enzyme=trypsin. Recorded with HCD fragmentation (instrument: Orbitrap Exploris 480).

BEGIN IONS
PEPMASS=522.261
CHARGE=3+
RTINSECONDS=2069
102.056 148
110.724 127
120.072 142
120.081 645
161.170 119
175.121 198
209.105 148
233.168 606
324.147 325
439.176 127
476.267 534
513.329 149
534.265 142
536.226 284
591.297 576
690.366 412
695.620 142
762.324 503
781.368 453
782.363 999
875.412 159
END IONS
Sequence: HWPDPEIVDGMLR
Posterior probability: 0.99
PTMs: none
Elemental formula: C70H105N19O20S
Calculated mass: 1563.7504 Da
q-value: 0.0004
Order not shown by the fragments: H1-W2, P3-D4, P5-E6, G10-L12
Matched peaks: 175.121: y1 | 476.267: y4 | 591.297: y5 | 690.366: y6 | 324.147: b2 | 536.226: b4 | 762.324: b6 | 875.412: b7 | 102.056: immonium E